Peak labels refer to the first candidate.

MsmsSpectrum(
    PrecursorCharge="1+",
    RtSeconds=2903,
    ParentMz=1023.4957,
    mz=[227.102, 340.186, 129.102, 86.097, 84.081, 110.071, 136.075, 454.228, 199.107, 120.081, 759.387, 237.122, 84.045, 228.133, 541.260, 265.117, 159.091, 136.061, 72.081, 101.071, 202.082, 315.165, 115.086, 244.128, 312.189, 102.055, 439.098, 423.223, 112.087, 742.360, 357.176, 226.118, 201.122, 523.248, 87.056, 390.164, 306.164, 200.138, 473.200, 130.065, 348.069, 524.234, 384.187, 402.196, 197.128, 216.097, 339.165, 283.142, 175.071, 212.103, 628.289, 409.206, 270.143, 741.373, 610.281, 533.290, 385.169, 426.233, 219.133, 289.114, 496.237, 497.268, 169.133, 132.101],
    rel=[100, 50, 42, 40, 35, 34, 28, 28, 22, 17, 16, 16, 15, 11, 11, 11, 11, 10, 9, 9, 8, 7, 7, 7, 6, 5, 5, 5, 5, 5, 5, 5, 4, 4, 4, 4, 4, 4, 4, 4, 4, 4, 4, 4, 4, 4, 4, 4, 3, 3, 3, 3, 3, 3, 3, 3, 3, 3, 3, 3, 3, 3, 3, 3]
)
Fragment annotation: y1 +I = 132.101; y2 +S = 219.133; y3 +S = 306.164; y5 +LN = 533.290; y7 +PE = 759.387; b2 +TY = 265.117; y2-H2O = 201.122; y4-H2O = 402.196; y7-H2O = 741.373; y7-NH3 = 742.360; b4-H2O = 473.200; a2 = 237.122; E-H2O immonium = 84.045; L/I immonium = 86.097; N immonium = 87.056; E immonium = 102.055; Y immonium = 136.075
Shortlist:
* TYPELNSSI | 0.95
* YTPEVQSSI | 0.05
PTMs: none | Molecular formula: C45H70N10O17 | Monoisotopic mass: 1022.4920 Da | Error: -3.5 ppm | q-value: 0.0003 | Protein match: Vacuolar protein sorting-associated protein 26B (VPS26B, Q4G0F5) | Position in protein: 154-162 | Organism: Homo sapiens | Order not shown by the fragments: T1-Y2, P3-E4, L5-N6

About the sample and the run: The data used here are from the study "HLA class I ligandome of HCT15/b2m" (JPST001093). The sample originates from Homo sapiens. HLA class I complexes immunoprecipitated from cells with W6/32 antibody; bound peptides eluted and analysed by LC-MS/MS on a Q Exactive. The experiment did not involve protease digestion of the sample. Instrument of acquisition: Q Exactive.